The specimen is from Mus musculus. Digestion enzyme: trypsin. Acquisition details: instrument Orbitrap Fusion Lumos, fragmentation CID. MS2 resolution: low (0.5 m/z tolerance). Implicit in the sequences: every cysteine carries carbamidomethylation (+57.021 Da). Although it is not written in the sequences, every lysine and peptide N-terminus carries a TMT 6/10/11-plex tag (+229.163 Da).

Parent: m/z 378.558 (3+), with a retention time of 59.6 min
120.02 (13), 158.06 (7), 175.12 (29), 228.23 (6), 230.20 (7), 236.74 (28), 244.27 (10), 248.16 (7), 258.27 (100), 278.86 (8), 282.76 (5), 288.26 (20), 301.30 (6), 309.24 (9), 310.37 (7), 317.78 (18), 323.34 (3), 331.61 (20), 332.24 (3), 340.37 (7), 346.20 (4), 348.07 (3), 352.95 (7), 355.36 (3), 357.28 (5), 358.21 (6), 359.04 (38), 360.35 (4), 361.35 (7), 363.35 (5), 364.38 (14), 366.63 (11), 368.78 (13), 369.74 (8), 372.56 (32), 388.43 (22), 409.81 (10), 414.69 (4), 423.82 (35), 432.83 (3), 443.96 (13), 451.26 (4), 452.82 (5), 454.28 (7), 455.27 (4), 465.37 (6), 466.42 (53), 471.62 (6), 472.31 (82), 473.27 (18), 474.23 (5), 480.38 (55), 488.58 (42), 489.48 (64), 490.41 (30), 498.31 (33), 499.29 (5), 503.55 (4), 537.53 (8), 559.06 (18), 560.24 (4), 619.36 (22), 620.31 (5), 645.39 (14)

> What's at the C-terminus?
It is arginine (R).

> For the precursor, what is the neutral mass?
(m/z − 1.00728) × 3 = 1132.652 Da.

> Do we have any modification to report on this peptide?
None.

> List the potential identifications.
- ERFPSLR | 98%

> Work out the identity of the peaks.
120.02: imm F | 158.06: y1-NH3 | 175.12: y1 | 236.74: y4^2 | 258.27: b2^2 | 288.26: y2 | 331.61: b3^2 | 358.21: y3-NH3 | 372.56: parent-H2O^3 | 388.43: y6^2 | 423.82: b5^2 | 472.31: y4 | 473.27: y4 M+1 | 480.38: b6^2 | 498.31: b2-NH3 | 499.29: b2-NH3 M+1 | 619.36: y5 | 620.31: y5 M+1 | 645.39: b3-NH3

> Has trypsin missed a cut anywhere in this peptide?
Yes, 1; the enzyme did not cut after R2.